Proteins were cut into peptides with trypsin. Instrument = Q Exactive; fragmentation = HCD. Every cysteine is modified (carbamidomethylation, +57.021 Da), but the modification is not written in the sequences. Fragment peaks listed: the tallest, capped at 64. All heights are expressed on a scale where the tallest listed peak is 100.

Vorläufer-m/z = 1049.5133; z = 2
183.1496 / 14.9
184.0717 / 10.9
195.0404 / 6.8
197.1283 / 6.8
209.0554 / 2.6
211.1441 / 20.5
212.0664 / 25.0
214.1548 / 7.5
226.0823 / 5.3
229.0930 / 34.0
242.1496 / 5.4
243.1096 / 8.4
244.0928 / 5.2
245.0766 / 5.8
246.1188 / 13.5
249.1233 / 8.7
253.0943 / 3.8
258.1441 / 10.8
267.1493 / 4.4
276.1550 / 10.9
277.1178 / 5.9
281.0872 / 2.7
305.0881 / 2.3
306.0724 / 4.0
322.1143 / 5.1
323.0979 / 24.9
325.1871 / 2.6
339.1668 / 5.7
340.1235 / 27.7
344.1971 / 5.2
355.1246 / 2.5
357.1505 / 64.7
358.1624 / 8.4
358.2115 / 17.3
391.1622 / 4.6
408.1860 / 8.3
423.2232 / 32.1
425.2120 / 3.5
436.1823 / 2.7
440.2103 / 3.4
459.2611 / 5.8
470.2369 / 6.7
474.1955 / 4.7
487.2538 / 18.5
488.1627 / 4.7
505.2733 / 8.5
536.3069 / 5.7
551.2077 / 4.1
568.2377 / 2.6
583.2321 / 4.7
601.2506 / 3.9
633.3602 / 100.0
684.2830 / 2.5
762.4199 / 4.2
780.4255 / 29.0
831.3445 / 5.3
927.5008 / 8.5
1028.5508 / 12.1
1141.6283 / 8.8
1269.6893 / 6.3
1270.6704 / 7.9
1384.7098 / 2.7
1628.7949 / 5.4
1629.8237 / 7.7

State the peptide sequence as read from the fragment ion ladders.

The precursor's neutral mass is 2097.012 Da, given m/z 1049.5133 and charge 2+.

Take water plus a proton (19.018) as the start and read the y series from the C-terminus:
y2 276.1550: +257.1372 = a gap that fits E + K, or R + T (order open)
y3 423.2232: +147.0682 = F
y4 536.3069: +113.0837 = L/I
y5 633.3602: +97.0533 = P
y6 780.4255: +147.0653 = F
y7 927.5008: +147.0753 = F
y8 1028.5508: +101.0500 = T
y9 1141.6283: +113.0775 = L/I
y? 1269.6893: +128.0610 = a gap that fits Q, or A + G (order open)
y? 1384.7098: +115.0205 = D
y? 1628.7949: +244.0851 = a gap that fits D + E, or M(+15.99) + P (order open)
Beyond the last y ion, up to the whole peptide (MH+): 469.22 = unidentified residues

The b ions, taken from the N-terminus, build up from a proton (1.007):
b2 229.0930: +228.0857 = a gap that fits M + P, or N + N (order open)
b3 357.1505: +128.0575 = Q
b4 470.2369: +113.0864 = L/I

Sequence with mass gaps: (228.0857 Da)QL(244.0851 Da)D(128.0610 Da)LTFFPLF(257.1372 Da). Read L as L or I.

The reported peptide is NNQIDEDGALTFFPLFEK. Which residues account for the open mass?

Gap 228.0857 -> NN (228.086)
Gap 244.0851 -> DE (244.070)
Gap 128.0610 -> GA (128.059)
Gap 257.1372 -> EK (257.138)
The whole peptide comes to 2097.005 Da, against 2097.012 measured.

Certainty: very strong
Annotated peaks: 633.36 is y5 | 357.15 is b3 | 229.09 is b2 | 423.22 is y3 | 780.43 is y6 | 340.12 is b3-NH3 | 212.07 is b2-NH3 | 211.14 is int. PL | 487.25 is int. PLFE | 358.21 is int. FPL | 183.15 is int. PL-CO | 1028.55 is y8 | 276.16 is y2 | 258.14 is y2-H2O | 1141.63 is y9 | 249.12 is int. TF | 927.50 is y7 | 243.11 is int. NQ | 358.16 is int. IDE | 214.15 is int. QI-CO | 470.24 is b4 | 1269.69 is y11 | 277.12 is int. FE | 245.08 is int. DE | 536.31 is y4 | 242.15 is int. QI | 1628.79 is y14 | 244.09 is int. DGA | 762.42 is y6-H2O | 1384.71 is y12 | 568.24 is b5-NH3